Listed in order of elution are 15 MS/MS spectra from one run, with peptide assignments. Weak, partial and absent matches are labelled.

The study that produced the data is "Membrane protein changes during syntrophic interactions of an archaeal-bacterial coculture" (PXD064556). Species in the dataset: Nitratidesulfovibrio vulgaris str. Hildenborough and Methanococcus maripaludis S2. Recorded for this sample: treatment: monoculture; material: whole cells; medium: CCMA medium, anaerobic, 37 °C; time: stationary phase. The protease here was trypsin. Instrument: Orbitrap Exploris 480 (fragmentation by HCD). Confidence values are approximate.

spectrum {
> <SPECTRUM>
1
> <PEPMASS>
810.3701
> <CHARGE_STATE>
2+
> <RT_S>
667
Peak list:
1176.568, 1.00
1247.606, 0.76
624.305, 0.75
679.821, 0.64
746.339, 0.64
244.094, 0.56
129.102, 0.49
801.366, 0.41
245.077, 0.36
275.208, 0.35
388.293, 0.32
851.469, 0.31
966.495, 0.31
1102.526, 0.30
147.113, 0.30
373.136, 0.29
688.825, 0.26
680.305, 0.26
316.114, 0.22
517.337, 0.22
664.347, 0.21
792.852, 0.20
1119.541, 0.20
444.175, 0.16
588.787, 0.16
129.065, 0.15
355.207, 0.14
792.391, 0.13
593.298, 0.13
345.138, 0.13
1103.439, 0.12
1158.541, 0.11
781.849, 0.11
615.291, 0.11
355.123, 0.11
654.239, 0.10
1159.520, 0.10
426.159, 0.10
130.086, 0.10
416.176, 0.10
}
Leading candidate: GADEAGH[Oxidation]DGNYELKK
Assignment confidence: probable, 90%
Other possibilities: none found
PTMs: oxidation on H7; Formula: C67H102N20O27; Theoretical neutral mass: 1618.7223 Da; Source protein: 2,3-bisphosphoglycerate-independent phosphoglycerate mutase (apgM, Q6LXB3); Position in protein: 297-311; Taxon: Methanococcus maripaludis; Order not fixed by the main ion series: G9-Y11
Marked peaks: b2 129.065, y1-H2O 129.102, y1-NH3 130.086, y1 147.113, b3 244.094, DE internal 245.077, y2 275.208, ADE internal 316.114, b4-H2O 355.123, b4 373.136, y3 388.293, a5 416.176, b5-H2O 426.159, b5 444.175, y4 517.337, y10++ 588.787, y11-H2O++ 615.291, y11++ 624.305, b7 654.239, y12-H2O++ 679.821, y12-NH3++ 680.305, y12++ 688.825, y13++ 746.339, y14++ 781.849, precursor-H2O++ 801.366, y7 851.469, y8 966.495, y9-NH3 1102.526, y9 1119.541, y10-H2O 1158.541, y10 1176.568, y11 1247.606

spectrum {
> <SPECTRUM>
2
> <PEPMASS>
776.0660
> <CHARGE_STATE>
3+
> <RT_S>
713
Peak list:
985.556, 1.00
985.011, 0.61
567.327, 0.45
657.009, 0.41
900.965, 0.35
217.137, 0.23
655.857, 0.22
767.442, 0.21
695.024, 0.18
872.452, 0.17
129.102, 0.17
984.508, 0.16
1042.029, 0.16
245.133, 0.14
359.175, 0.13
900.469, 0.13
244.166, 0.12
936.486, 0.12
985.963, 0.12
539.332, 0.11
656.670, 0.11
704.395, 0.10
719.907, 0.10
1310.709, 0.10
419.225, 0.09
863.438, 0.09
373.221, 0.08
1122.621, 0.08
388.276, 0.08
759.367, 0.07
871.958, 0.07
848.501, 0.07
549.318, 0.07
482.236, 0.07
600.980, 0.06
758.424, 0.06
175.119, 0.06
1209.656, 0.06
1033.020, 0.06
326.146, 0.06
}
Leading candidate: MINPAGPTH[Oxidation]GHEIRPSDGKAPK
Assignment confidence: outside chance, 15%
Other possibilities: MINPAGPTHGH[Oxidation]EIRPSDGKAPK, outside chance, 15%
Same sequence; the site is what is uncertain.
Marked peaks under the best match: y1-H2O 129.102, a2 217.137, y2 244.166, b2 245.133, b3 359.175, y16-NH3++ 863.438, y16++ 871.958, y17++ 900.469, y19++ 984.508, b20-H2O++ 1033.020, b20++ 1042.029

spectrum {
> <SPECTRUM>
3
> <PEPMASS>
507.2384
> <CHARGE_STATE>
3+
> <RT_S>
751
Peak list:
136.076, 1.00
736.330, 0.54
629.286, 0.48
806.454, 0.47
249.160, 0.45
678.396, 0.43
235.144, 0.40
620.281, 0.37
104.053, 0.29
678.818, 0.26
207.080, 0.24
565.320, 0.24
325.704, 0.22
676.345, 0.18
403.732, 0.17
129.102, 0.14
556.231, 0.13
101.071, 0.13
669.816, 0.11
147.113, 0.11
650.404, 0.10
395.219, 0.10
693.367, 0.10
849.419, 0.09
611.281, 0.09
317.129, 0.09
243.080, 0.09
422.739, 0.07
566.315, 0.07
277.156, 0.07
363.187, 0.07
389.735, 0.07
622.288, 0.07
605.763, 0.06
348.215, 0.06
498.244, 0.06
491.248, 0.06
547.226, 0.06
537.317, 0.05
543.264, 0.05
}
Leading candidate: YVGDDVDKISKDK plus a calcium ion in place of two protons (+37.947 Da), site not determined
Assignment confidence: uncertain, 40%
Other possibilities: none found
Marked peaks: y1-H2O 129.102, imm(Y) 136.076, y1 147.113, a2 235.144, y9++ 543.264, y11-H2O++ 620.281, y11++ 629.286, y12-H2O++ 669.816, y12++ 678.818

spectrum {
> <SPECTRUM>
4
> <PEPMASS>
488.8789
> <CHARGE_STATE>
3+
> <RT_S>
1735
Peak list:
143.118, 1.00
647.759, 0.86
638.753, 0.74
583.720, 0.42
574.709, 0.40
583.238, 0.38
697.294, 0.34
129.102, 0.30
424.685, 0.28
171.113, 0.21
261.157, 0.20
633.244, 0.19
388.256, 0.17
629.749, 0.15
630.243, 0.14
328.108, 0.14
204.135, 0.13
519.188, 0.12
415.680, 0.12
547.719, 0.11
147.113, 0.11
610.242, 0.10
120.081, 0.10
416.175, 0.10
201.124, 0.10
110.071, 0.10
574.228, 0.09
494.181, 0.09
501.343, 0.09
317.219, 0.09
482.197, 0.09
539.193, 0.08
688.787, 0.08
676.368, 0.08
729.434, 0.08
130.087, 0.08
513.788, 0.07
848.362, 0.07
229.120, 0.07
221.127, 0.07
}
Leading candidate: not identified

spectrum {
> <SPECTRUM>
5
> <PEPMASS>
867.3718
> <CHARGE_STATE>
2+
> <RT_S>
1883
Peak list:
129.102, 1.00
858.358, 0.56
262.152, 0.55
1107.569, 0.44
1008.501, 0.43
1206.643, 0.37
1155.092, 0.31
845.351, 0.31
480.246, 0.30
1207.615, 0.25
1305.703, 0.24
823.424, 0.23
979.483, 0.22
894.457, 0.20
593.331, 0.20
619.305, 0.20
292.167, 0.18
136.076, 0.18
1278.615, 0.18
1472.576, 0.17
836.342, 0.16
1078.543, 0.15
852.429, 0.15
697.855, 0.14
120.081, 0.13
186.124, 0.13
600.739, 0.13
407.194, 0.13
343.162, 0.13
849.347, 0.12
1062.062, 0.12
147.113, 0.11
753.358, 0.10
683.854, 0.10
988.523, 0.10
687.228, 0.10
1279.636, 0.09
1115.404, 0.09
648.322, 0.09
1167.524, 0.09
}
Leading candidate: unassigned

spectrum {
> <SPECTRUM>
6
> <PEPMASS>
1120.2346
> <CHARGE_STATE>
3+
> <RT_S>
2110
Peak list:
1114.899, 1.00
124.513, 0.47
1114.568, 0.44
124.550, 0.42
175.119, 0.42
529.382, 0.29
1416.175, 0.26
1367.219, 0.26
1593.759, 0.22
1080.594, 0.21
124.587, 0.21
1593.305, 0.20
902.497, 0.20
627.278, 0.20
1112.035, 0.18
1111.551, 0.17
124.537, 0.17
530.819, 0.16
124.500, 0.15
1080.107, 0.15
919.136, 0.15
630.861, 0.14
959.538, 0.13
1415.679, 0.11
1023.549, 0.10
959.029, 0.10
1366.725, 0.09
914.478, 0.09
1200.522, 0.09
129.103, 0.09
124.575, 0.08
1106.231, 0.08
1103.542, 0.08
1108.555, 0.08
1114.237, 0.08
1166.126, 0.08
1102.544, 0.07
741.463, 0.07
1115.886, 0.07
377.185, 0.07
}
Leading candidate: VYNLDGSEKGDIELPAVFEAEYRPDLIKR plus a sodium ion in place of a proton (+21.982 Da), site not determined
Assignment confidence: uncertain, 40%
Other possibilities: none found
Marked peaks: y1 175.119, b3 377.185, y4 529.382, y8++ 530.819, b5 627.278, y10++ 630.861, y6 741.463, y15++ 902.497, y16++ 959.029, y16++ isotope 959.538, y17++ 1023.549, y18++ 1080.107, precursor-H2O+++ 1114.237, precursor-NH3+++ 1114.568, precursor-NH3+++ isotope 1114.899, y20++ 1166.126, b11 1200.522, y24++ 1366.725, y24++ isotope 1367.219, b25++ 1415.679, b25++ isotope 1416.175

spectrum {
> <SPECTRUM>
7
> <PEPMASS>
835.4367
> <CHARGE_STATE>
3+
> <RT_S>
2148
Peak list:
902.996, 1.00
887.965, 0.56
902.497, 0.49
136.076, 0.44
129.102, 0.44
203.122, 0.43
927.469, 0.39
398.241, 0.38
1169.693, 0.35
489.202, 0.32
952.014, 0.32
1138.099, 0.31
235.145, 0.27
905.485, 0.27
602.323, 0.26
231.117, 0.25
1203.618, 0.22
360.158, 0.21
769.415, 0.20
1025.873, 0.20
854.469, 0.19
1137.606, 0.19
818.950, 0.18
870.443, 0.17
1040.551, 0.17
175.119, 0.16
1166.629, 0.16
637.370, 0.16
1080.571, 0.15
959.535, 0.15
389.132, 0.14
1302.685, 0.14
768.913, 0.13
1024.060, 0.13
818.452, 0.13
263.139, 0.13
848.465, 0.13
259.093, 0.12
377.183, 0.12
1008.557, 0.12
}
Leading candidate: no confident match

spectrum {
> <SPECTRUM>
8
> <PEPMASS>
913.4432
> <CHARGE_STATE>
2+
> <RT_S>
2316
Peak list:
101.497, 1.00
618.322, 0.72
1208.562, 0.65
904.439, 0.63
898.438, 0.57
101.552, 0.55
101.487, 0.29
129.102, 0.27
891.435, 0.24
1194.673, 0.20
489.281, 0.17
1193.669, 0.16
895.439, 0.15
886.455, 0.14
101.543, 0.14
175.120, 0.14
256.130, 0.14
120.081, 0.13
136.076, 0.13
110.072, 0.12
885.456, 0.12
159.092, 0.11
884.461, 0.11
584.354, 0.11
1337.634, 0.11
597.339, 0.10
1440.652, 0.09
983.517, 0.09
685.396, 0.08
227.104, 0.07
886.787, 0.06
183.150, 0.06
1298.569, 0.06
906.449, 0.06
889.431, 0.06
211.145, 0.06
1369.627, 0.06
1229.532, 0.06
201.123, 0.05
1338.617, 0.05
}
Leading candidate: unidentified

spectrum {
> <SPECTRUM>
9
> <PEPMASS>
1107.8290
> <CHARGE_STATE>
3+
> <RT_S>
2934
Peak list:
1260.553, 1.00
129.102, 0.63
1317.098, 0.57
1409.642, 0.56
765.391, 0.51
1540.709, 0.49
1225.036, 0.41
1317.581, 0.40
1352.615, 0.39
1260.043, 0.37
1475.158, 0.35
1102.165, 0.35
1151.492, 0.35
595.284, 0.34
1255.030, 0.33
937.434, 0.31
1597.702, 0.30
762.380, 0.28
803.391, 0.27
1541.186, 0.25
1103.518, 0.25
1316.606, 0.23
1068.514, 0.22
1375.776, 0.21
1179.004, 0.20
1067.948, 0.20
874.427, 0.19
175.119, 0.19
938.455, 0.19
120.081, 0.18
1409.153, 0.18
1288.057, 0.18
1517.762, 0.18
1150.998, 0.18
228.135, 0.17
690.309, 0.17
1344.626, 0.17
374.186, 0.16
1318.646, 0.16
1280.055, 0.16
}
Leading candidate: KNMMNAIAFSSVMEQTATFEMGDAVGSFER with a sodium ion in place of a proton (+21.982 Da) (unlocalised)
Assignment confidence: uncertain, 40%
Other possibilities: none found
Marked peaks: imm(F) 120.081, y1 175.119, AVG internal 228.135, b3 374.186, y5 595.284, b6 690.309, y7 765.391, b7 803.391, b8 874.427, y9 937.434, precursor-NH3+++ 1102.165, y21++ 1150.998, y21++ isotope 1151.492, y23++ 1260.043, y23++ isotope 1260.553, y24++ 1316.606, y24++ isotope 1317.098, y26++ 1409.153

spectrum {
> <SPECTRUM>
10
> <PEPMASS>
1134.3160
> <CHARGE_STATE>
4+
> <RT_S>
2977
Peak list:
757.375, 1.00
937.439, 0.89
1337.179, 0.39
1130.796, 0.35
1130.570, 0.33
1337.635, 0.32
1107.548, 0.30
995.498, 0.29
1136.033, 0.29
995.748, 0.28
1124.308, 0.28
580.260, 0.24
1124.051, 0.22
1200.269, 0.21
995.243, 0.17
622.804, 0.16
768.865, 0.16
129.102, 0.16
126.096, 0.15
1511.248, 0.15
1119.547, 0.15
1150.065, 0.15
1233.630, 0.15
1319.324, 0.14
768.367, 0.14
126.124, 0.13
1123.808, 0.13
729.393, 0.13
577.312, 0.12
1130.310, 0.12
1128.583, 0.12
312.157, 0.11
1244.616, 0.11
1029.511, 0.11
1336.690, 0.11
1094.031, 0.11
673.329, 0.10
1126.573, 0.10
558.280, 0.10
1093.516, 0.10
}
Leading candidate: VTELDPKQQAGYLADEDVLKIESVLEDPATHGIPSWMFNR with a sodium ion in place of a proton (+21.982 Da) (unlocalised)
Assignment confidence: uncertain, 40%
Other possibilities: none found
Marked peaks: b3-H2O 312.157, b5 558.280, PATHGI internal 577.312, y10++ 622.804, y11++ 673.329, y13++ 757.375, y7 937.439, y19++ 1093.516, y9 1107.548, y20++ 1150.065, y10 1244.616, b27++ 1511.248

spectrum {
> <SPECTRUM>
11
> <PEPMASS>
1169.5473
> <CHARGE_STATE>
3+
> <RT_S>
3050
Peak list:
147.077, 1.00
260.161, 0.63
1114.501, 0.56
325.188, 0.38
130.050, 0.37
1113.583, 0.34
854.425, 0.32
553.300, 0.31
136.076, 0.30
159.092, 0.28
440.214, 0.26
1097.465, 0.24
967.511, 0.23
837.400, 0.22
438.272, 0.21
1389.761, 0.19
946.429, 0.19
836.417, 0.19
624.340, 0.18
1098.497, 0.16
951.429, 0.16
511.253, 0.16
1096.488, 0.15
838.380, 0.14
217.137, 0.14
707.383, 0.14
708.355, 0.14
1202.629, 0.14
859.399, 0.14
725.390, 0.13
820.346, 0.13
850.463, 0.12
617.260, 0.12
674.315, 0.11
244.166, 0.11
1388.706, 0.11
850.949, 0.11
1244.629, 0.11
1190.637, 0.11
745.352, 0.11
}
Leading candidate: LYSVNMENYPVQDAYANSW[Oxidation]MPINIDATEIQ picked at isotope +1
Assignment confidence: uncertain, 45%
Other possibilities: LYSVNMENYPVQDAYANSWM[Oxidation]PINIDATEIQ picked at isotope +1, outside chance, 10%; LYSVNMENYP[Oxidation]VQDAYANSWMPINIDATEIQ picked at isotope +1, outside chance, 5%
Same sequence; the site is what is uncertain.
Marked peaks under the best match: y1-NH3 130.050, imm(Y) 136.076, y1 147.077, imm(W) 159.092, y2 260.161, PVQ internal 325.188, PINI internal 438.272, PVQD internal 440.214, PVQDA internal 511.253, PINID internal 553.300, PINIDA internal 624.340, PVQDAY internal 674.315, b7-NH3 820.346, b8 951.429, b9-H2O 1096.488, b9-NH3 1097.465, y10 1113.583, b9 1114.501, y11 1244.629

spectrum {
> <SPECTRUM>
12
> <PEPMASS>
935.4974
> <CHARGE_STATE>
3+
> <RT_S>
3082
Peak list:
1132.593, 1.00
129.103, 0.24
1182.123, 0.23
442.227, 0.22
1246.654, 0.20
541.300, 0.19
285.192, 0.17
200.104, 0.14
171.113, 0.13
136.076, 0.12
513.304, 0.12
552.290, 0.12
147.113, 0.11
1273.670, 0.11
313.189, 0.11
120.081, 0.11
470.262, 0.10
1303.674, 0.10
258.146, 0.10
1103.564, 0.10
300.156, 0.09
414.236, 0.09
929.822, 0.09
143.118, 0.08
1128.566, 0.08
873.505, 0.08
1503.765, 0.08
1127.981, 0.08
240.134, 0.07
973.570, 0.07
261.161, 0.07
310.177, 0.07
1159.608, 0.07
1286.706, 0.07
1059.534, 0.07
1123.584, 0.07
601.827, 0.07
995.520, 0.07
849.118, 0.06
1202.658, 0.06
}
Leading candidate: no reliable match

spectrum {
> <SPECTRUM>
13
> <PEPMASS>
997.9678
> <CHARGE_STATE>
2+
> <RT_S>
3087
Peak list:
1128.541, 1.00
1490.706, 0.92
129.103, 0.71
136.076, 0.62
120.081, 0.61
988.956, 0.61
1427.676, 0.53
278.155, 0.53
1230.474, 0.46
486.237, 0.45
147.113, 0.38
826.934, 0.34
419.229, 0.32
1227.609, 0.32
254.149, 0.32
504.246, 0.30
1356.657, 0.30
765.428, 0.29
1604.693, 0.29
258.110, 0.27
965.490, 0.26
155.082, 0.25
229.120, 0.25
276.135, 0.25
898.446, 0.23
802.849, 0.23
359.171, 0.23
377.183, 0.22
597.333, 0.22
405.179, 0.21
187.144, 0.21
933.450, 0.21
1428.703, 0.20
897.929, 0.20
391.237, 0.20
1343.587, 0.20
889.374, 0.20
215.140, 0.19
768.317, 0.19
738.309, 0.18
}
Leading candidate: EAGFYAEVPEDLFNLMK + a sodium ion in place of a proton (+21.982 Da) (site open)
Assignment confidence: probable, 90%
Other possibilities: none found
Source protein: Small ribosomal subunit protein uS15 (rps15, Q6LWX5); Position in protein: 77-93; Taxon: Methanococcus maripaludis
Marked peaks: imm(F) 120.081, y1-H2O 129.103, imm(Y) 136.076, y1 147.113, EV internal 229.120, b3 258.110, AGF internal 276.135, y2 278.155, a4 377.183, y3 391.237, b4 405.179, PED[Cation:Na]LFN internal 738.309, y6 765.428, b7 768.317, y15++ 897.929, y16++ 933.450, precursor-H2O++ 988.956, y9 1128.541, y10 1227.609, b11 1230.474, b12 1343.587, y11 1356.657, y12 1427.676, b14 1604.693

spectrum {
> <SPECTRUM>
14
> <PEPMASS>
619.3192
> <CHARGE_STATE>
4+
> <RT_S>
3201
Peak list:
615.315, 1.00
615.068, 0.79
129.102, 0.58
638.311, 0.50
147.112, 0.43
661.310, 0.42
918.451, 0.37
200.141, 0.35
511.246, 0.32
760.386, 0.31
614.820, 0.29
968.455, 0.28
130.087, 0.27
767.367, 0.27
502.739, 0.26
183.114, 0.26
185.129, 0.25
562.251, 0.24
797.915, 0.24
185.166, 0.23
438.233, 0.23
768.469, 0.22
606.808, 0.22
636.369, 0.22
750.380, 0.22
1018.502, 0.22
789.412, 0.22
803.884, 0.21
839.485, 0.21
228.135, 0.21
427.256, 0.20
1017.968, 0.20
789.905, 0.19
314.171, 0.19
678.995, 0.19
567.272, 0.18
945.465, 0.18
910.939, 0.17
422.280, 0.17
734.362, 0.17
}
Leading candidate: QVLVVDTLDQIFGKLEAEGYAK plus a calcium ion in place of two protons (+37.947 Da), site not determined
Assignment confidence: probable, 90%
Other possibilities: none found
Source protein: Small ribosomal subunit protein eS24 (rps24e, P61193); Position in protein: 48-69; Taxon: Methanococcus maripaludis
Marked peaks: y1-H2O 129.102, y1-NH3 130.087, y1 147.112, a2 200.141, b2 228.135, VVD internal 314.171, b4-H2O 422.280, LVVD internal 427.256, y4 438.233, y5 567.272, y11++ 606.808, precursor-H2O++++ 614.820, precursor-NH3++++ 615.068, precursor-NH3++++ isotope 615.315, b6-H2O 636.369, y6 638.311, y18+++ 678.995, y7 767.367, b14-NH3++ 789.412, b14++ 797.915, y14++ 803.884, y16++ 910.939, y17++ 968.455, y18++ 1017.968

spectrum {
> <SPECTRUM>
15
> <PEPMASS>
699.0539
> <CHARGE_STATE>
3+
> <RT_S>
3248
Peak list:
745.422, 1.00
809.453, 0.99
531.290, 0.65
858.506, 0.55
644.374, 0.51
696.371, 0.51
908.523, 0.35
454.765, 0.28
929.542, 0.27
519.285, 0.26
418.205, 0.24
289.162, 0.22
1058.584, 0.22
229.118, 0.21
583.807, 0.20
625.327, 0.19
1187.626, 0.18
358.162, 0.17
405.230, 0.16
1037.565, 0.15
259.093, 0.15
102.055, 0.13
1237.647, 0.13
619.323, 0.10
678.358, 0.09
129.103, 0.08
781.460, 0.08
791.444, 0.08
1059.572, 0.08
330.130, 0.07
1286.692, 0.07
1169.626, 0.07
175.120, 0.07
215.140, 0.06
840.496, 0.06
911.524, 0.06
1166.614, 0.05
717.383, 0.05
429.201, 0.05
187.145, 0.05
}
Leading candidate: KH[Oxidation]ETLAIVEEALTIIENR
Assignment confidence: favoured, 70%
Other possibilities: none found
Marked peaks: imm(E) 102.055, y1 175.120, TL-CO internal 187.145, TL internal 215.140, VE internal 229.118, EE internal 259.093, y2 289.162, EEA internal 330.130, VEE internal 358.162, b7++ 405.230, y3 418.205, VEEA internal 429.201, b8++ 454.765, b9++ 519.285, y4 531.290, b10++ 583.807, b11++ 619.323, b5 625.327, y5 644.374, b6-H2O 678.358, b6 696.371, b13-H2O++ 717.383, y6 745.422, a7 781.460, b7-H2O 791.444, b7 809.453, y7-H2O 840.496, y7 858.506, b8 908.523, y8-H2O 911.524, y8 929.542, b9 1037.565, y9 1058.584, b10 1166.614, y10-H2O 1169.626, y10 1187.626, b11 1237.647, y11 1286.692